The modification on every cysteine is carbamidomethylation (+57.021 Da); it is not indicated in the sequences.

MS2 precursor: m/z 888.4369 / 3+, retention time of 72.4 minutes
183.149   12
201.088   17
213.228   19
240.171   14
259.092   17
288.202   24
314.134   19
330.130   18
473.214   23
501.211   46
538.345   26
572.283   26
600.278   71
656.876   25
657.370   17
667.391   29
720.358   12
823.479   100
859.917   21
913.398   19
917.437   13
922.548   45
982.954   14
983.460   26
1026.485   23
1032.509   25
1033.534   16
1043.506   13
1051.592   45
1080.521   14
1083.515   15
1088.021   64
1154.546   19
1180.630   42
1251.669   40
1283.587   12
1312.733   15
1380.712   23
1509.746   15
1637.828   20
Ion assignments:
int AE	201.088
int EE	259.092
y2	288.202
int PSE	314.134
int AEE	330.130
a4	473.214
b4	501.211
y4	538.345
a5	572.283
b5	600.278
y5	667.391
y7	823.479
b8	913.398
y8	922.548
b9	1026.485
y19^2	1032.509
y9	1051.592
b10	1083.515
b11	1154.546
y10	1180.630
y11	1251.669
b12	1283.587
y12	1380.712
y13	1509.746
y15	1637.828
First choice: TFDHVPSEIGAEEAEEVGVEHLLR (prob. 99%)
Chemical formula: C116H179N31O41 | Bond coverage: 15 of 23 | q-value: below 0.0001 | Protein match: 26S proteasome non-ATPase regulatory subunit 7 (DPMN_169920, A0A9D4DWX2) | Species: Dreissena polymorpha | Neutral mass: 2662.289 Da

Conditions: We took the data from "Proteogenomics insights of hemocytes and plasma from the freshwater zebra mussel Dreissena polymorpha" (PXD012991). Sampled organism(s): Dreissena polymorpha. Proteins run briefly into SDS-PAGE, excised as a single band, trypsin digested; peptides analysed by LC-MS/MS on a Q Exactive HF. The proteins had been digested by trypsin.